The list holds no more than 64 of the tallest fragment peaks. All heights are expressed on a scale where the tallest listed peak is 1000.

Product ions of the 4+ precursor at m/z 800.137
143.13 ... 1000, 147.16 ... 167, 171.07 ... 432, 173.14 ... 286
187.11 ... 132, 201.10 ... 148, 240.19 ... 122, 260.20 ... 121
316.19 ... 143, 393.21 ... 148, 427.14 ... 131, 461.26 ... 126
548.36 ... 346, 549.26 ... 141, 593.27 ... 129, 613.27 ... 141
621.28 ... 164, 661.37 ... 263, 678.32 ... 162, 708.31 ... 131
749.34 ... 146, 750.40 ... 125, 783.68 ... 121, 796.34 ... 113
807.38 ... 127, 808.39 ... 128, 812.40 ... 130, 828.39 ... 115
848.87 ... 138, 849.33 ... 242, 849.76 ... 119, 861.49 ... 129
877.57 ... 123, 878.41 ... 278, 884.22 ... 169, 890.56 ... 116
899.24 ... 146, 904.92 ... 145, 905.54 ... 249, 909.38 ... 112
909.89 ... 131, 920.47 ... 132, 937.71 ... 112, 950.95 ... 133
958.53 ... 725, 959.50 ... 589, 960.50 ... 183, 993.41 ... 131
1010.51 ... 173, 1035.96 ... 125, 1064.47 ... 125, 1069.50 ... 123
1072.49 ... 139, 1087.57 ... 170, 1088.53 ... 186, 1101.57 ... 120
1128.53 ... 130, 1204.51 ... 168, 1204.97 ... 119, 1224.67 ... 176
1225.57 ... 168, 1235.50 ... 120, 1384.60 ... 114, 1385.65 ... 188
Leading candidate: AVSIDPAHSLGDAFGM[+15.9949]DLC[+57.0215]HEPSIISSNLK [confident]
Modified residues: oxidation on M16 and carbamidomethylation on C19
Explained intensity: 44%
Bonds covered: 17 of 29
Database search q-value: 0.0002
Organism: Trichodesmium erythraeum
Neutral mass: 3196.519 Da
Residues the ladder does not order: A1-V2, S3-D5, P6-A7, L10-F14, G15-D17, S23-I24, S27-N28
Peaks accounted for: a2 at 143.13 | y1 at 147.16 | b2 at 171.07 | b3-18 at 240.19 | y2 at 260.20 | y4 at 461.26 | y5 at 548.36 | y5+i at 549.26 | y6 at 661.37 | y13(2+) at 749.34 | y23(3+) at 848.87 | y8 at 861.49 | b9 at 878.41 | y25(3+) at 904.92 | y16(2+) at 909.38 | y9 at 958.53 | y10 at 1087.57 | y22(2+) at 1204.51 | y11 at 1224.67 | y11+i at 1225.57 | y12 at 1384.60

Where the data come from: Organism of origin: Trichodesmium erythraeum IMS101. Experimental condition: strain: IMS101. Enzymatic digestion was performed using trypsin. Tandem mass spectra were obtained on Orbitrap Fusion. The fragment scans are low resolution (about ±0.5 m/z).